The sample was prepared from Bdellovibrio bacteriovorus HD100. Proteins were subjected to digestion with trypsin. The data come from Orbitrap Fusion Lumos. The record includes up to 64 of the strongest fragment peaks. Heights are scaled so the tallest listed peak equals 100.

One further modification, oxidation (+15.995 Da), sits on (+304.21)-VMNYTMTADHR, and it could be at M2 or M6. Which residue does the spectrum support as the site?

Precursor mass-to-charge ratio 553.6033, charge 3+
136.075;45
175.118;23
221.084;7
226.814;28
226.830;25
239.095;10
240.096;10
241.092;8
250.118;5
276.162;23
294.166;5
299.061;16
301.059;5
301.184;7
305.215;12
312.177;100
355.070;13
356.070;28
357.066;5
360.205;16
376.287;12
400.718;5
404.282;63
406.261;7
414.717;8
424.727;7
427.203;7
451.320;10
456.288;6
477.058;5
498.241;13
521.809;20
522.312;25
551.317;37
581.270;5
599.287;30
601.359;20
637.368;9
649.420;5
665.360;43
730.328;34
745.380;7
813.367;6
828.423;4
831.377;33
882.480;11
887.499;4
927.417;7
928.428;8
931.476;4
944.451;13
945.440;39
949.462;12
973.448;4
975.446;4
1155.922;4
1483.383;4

On the basis of b2 at 551.317, b3 at 665.360 and y6 at 730.328, the site that fits is M2, not M6. The site is M2: (+304.21)-VM(+15.99)NYTMTADHR.

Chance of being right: 99%
Explained peaks:
136.08	Imm-Y
175.12	y1
294.17	y2-H2O
305.22	intact tag
312.18	y2
376.29	a1
404.28	b1
427.20	y3
498.24	y4
551.32	b2
599.29	y5
601.36	b3-CH4SO
637.37	a3
665.36	b3
730.33	y6
813.37	y7-H2O
828.42	b4
831.38	y7